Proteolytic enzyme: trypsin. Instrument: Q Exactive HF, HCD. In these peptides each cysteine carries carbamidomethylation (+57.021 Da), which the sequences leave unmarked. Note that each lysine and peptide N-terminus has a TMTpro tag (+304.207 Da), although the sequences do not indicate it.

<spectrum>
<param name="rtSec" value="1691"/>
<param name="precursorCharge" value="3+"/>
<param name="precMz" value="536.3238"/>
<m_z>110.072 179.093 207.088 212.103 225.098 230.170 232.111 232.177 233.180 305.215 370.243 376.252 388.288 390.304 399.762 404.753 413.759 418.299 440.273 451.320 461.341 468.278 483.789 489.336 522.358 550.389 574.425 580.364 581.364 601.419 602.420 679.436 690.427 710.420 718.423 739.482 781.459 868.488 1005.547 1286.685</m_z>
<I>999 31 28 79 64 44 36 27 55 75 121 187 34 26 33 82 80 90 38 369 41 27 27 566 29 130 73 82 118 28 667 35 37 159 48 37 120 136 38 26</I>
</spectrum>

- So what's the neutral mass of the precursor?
  The m/z less the proton mass (1.00728), all multiplied by 3, is 1605.950 Da.

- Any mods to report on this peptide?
  No reportable modification.

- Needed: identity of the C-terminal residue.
  Lysine, i.e. K.

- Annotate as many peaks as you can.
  {"imm(H)": 110.072, "int HS-H2O": 207.088, "int HS": 225.098, "cleaved tag": 305.215, "b4++": 370.243, "b1": 376.252, "b5-H2O++": 404.753, "b5++": 413.759, "b6-H2O++": 440.273, "y1": 451.320, "a2": 461.341, "b2": 489.336, "y2": 550.389, "a3": 574.425, "b3": 602.420, "y3": 710.420, "b4": 739.482, "y4": 781.459, "y5": 868.488, "y6": 1005.547}

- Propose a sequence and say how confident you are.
  - ALIHSACVK (99%)

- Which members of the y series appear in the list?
  y1, y2, y3, y4, y5 and y6.